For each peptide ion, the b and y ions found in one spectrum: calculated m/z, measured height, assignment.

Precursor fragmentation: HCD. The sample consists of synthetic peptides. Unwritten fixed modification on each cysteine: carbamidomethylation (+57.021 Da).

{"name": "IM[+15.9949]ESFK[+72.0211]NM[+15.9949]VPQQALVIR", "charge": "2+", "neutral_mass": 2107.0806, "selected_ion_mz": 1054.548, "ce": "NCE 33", "moz": [924.562, 1023.631, 1284.709, 175.119, 261.127, 288.203, 387.271, 1484.825, 500.355, 571.393, 1170.666, 390.169, 699.451, 477.201, 827.510, 1085.464, 1631.894, 824.386, 938.429, 1847.968, 1184.533, 1718.926, 624.270], "i": [100, 19, 14, 10, 9, 8, 7, 7, 6, 6, 6, 6, 5, 4, 3, 3, 3, 2, 2, 2, 1, 1, 1], "ann": ["y8", "y9", "y11", "y1", "b2", "y2", "y3", "y12", "y4", "y5", "y10", "b3", "y6", "b4", "y7", "b8", "y13", "b6", "b7", "y15", "b9", "y14", "b5"]}

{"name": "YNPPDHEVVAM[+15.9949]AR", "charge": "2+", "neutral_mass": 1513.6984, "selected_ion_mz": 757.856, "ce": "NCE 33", "moz": [619.303, 278.114, 1140.547, 570.777, 928.467, 1237.599, 464.737, 662.365, 791.408, 175.119, 1043.494, 676.325, 563.297, 522.251, 561.764, 464.229, 724.305, 246.156], "i": [100, 14, 13, 11, 7, 6, 6, 6, 5, 4, 4, 4, 3, 3, 2, 2, 1, 1], "ann": ["y11^2", "b2", "y10", "y10^2", "y8", "y11", "y8^2", "y6", "y7", "y1", "y9", "y12^2", "y5", "y9^2", "b10^2", "y4", "b6", "y2"]}

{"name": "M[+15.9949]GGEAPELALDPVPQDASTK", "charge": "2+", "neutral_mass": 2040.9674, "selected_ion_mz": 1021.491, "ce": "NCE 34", "moz": [746.368, 942.489, 205.064, 147.113, 391.128, 262.086, 521.257, 1057.516], "i": [100, 50, 23, 23, 18, 14, 14, 14], "ann": ["y7", "y9", "b2", "y1", "b4", "b3", "y5", "y10"]}

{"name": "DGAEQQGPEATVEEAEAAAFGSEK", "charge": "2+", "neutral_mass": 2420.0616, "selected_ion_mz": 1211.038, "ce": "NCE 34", "moz": [567.277, 1238.554, 173.056, 1438.670, 638.314, 780.389, 244.093, 373.135, 420.209, 501.194, 909.431], "i": [100, 53, 53, 51, 50, 49, 48, 39, 35, 34, 32], "ann": ["y5", "y12", "b2", "y14", "y6", "y8", "b3", "b4", "y4", "b5", "y9"]}

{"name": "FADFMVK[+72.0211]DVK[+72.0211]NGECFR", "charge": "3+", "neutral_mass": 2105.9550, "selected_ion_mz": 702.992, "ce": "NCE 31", "moz": [334.140, 219.113, 175.119, 711.317, 1026.460, 612.249, 456.220, 911.433, 1125.529, 322.187, 482.218, 481.208, 491.724, 1496.709, 668.282, 813.884], "i": [100, 78, 59, 58, 50, 48, 20, 13, 12, 12, 10, 9, 8, 5, 4, 3], "ann": ["b3", "b2", "y1", "b6", "b8", "b5", "b7^2", "b7", "b9", "y2", "y3", "b4", "y7^2", "b12", "y5", "y12^2"]}

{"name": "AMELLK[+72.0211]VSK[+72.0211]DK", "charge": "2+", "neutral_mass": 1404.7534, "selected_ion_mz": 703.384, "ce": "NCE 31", "moz": [848.472, 332.127, 648.356, 549.288, 203.085, 961.556, 445.212, 1074.641, 462.256, 1203.683, 262.140, 558.296, 147.113, 481.282, 758.412, 424.740, 857.480, 429.244, 1334.724, 537.824, 602.345, 1259.655, 1144.628], "i": [100, 92, 85, 81, 79, 66, 34, 30, 27, 24, 20, 13, 12, 10, 9, 5, 3, 2, 1, 1, 1, 1, 1], "ann": ["y6", "b3", "y5", "y4", "b2", "y7", "b4", "y8", "y3", "y9", "y2", "b5", "y1", "y7^2", "b6", "y6^2", "b7", "b7^2", "y10", "y8^2", "y9^2", "b10", "b9"]}

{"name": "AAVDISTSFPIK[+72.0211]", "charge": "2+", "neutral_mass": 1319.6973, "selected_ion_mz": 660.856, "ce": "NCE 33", "moz": [851.451, 143.081, 964.535, 1079.562, 426.229, 658.341, 557.293, 357.177, 242.150], "i": [100, 56, 22, 10, 9, 2, 1, 1, 1], "ann": ["y7", "b2", "y8", "y9", "y7^2", "b7", "b6", "b4", "b3"]}